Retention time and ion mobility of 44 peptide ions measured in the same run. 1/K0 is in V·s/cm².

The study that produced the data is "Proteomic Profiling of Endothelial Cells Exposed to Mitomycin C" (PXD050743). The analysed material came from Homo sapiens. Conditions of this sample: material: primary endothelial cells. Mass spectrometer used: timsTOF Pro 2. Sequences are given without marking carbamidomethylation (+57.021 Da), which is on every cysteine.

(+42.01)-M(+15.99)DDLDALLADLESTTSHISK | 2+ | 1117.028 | 63.2 min | 1.311
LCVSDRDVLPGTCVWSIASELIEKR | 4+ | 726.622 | 60.4 min | 0.982
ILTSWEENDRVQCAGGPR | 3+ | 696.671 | 21.8 min | 0.919
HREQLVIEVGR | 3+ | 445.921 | 16.2 min | 0.809
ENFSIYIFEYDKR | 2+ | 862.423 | 47.1 min | 1.138
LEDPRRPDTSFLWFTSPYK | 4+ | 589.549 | 49.2 min | 0.811
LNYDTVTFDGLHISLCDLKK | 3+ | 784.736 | 51.1 min | 1.034
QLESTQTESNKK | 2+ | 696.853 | 5.7 min | 0.999
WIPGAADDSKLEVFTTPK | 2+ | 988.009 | 41.5 min | 1.266
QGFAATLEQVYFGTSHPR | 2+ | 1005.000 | 34.2 min | 1.269
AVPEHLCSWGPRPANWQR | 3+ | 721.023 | 25.1 min | 0.922
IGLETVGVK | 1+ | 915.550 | 18.6 min | 1.153
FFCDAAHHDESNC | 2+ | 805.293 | 11.1 min | 1.047
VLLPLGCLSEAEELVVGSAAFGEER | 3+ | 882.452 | 63.2 min | 1.141
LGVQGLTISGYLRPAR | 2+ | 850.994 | 42.6 min | 1.140
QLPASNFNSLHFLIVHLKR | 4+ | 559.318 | 48.6 min | 0.846
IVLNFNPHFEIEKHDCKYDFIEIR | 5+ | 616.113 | 48.1 min | 0.878
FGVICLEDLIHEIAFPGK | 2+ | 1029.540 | 63.3 min | 1.282
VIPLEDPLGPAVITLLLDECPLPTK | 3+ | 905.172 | 64.1 min | 1.134
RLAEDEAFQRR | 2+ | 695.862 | 9.6 min | 0.988
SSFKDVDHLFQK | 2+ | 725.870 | 25.9 min | 1.039
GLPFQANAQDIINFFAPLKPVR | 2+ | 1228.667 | 62.5 min | 1.376
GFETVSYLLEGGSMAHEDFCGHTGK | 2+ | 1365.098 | 47.7 min | 1.426
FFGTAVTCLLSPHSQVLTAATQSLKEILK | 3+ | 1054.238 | 62.0 min | 1.300
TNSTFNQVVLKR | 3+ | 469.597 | 18.4 min | 0.773
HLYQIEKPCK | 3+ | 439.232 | 10.0 min | 0.807
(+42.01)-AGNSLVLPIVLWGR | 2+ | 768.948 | 64.0 min | 1.123
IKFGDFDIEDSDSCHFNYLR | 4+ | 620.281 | 47.7 min | 0.882
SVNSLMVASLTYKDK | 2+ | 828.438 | 32.5 min | 1.159
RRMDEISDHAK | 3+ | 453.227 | 6.5 min | 0.778
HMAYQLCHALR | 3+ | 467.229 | 15.4 min | 0.800
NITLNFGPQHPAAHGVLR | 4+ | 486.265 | 29.4 min | 0.834
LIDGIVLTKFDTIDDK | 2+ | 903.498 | 48.7 min | 1.197
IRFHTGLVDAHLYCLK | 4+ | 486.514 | 32.0 min | 0.879
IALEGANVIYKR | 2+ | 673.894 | 25.1 min | 1.038
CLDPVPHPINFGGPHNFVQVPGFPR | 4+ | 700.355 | 51.1 min | 1.003
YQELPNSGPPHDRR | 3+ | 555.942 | 8.9 min | 0.802
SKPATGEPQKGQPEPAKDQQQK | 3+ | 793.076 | 5.9 min | 1.077
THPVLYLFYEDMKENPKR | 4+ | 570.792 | 37.6 min | 0.860
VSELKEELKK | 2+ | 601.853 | 8.7 min | 0.936
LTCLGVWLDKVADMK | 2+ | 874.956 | 55.3 min | 1.177
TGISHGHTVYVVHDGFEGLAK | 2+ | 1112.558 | 22.4 min | 1.269
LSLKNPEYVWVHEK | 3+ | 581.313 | 28.6 min | 0.891
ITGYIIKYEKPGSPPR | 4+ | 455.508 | 20.1 min | 0.856